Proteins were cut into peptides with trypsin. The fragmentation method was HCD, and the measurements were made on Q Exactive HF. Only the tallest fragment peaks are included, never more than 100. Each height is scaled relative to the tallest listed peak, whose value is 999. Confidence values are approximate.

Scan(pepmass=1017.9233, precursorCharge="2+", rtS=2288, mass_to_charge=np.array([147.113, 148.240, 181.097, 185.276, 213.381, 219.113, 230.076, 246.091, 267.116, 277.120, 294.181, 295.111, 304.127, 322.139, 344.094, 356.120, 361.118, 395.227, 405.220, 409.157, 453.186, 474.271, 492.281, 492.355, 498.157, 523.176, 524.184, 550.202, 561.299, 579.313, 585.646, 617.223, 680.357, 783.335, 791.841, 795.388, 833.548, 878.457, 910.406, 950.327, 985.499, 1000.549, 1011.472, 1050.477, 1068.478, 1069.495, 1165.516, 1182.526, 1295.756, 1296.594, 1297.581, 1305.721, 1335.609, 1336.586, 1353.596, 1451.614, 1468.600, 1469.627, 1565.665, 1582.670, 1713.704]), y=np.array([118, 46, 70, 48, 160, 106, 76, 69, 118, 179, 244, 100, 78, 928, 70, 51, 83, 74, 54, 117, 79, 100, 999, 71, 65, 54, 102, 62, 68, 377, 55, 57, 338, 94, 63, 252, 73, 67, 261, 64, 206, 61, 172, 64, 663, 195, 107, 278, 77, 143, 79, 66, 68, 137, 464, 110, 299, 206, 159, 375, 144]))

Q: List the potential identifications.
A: SAYMNDGNNGTDDTSPTFK, 99%

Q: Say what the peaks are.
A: 147.113 y1, 230.076 int(ND), 246.091 int(MN), 267.116 int(YM-CO), 294.181 y2, 295.111 int(YM), 304.127 b3-H2O, 322.139 b3, 361.118 int(MND), 395.227 y3, 453.186 b4, 474.271 y4-H2O, 492.281 y4, 524.184 int(YMND), 550.202 b5-NH3, 561.299 y5-H2O, 579.313 y5, 680.357 y6, 783.335 y15-NH3++, 791.841 y15++, 795.388 y7, 910.406 y8, 950.327 b9-NH3, 1011.472 y9, 1050.477 y10-H2O, 1068.478 y10, 1165.516 y11-NH3, 1182.526 y11, 1296.594 y12, 1336.586 y13-NH3, 1353.596 y13, 1451.614 y14-NH3, 1468.600 y14, 1565.665 y15-NH3, 1582.670 y15, 1713.704 y16

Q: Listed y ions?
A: y1, y2, y3, y4, y5, y6, y7, y8, y9, y10, y11, y12, y13, y14, y15 and y16.

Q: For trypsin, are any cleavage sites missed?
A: No site was missed.